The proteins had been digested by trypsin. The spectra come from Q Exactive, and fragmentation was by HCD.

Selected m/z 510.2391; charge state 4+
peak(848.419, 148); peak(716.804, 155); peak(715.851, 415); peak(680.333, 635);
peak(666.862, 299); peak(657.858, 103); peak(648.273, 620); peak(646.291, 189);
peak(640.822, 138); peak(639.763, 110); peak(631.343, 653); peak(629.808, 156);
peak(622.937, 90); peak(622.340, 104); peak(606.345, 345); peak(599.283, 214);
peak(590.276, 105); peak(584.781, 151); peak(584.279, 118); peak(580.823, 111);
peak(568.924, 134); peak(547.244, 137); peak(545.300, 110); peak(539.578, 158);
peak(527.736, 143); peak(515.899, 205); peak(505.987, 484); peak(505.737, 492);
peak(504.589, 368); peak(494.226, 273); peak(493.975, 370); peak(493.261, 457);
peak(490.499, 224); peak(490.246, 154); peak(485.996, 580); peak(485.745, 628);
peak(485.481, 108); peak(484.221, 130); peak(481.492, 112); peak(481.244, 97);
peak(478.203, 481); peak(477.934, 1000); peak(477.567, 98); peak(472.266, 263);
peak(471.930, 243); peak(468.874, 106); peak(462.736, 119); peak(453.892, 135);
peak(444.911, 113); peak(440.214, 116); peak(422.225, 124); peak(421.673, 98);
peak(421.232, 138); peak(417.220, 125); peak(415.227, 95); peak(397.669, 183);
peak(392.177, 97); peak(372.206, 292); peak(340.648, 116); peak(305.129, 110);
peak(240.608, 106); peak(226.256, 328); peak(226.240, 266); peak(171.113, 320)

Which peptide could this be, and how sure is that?
RRS(ph)EANLDASDHLASSTK [99%]

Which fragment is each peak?
485.75 [precursor-H3PO4 4+]; 648.27 [b11 2+]; 486.00 [precursor-H3PO4 4+ iso1]; 505.74 [precursor-H2O 4+]; 505.99 [precursor-NH3 4+]; 478.20 [b12 3+]; 493.26 [y5]; 606.35 [y6]; 372.21 [y7 2+]; 599.28 [b11-H3PO4 2+]; 515.90 [b13 3+]; 397.67 [b6 2+]; 539.58 [b14 3+]; 716.80 [b12 2+]; 547.24 [b9 2+]; 422.23 [y4]; 462.74 [b8-H3PO4 2+]; 340.65 [b5 2+]; 305.13 [b4 2+]; 639.76 [b11-NH3 2+]; 240.61 [b3 2+]